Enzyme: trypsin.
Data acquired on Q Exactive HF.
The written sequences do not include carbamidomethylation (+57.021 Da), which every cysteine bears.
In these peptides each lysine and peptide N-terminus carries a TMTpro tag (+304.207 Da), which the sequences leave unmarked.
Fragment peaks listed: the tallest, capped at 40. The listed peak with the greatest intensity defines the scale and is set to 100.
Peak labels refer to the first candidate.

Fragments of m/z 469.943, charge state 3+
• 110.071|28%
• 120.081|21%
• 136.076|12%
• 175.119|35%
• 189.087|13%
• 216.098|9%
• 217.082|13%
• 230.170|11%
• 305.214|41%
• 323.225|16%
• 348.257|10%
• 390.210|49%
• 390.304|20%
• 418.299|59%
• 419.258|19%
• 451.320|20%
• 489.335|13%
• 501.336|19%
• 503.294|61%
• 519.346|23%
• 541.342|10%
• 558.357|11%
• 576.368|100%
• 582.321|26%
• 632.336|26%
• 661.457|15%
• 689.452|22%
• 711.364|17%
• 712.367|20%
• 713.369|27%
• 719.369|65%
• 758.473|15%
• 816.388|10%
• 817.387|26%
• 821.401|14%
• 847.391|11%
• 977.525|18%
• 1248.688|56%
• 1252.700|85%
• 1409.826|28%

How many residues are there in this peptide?
A total of 10 residues.

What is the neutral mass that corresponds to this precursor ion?
The m/z less the proton mass (1.00728), all multiplied by 3, is 1406.807 Da.

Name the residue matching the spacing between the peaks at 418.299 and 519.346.
Spacing 101.047 -> threonine (T), residue mass 101.048.

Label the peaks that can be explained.
175.119: y(1) +R, 390.210: y(3) +SQ, 503.294: y(4) +I, 632.336: y(5) +E, 719.369: y(6) +S, 418.299: b(1) +L, 519.346: b(2) +T, 576.368: b(3) +G, 689.452: b(4) +L, 501.336: b(2)-H2O, 558.357: b(3)-H2O, 758.473: b(5)-H2O, 390.304: a(1), 661.457: a(4), 189.087: SE-CO internal, 216.098: SQ internal, 217.082: SE internal, 305.214: tag ion

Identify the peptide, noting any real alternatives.
  LTGLSEISQR | confident

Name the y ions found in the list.
y1, y3, y4, y5 and y6.

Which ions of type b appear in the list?
b1, b2, b3 and b4.

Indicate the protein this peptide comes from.
Dedicator of cytokinesis 10 (Dock10, A0ABK0KZN9), residues 1918 to 1927.

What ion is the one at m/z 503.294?
The peak at m/z 503.294 comes from y(4), that is, the last 4 residues (ISQR), charge 1+.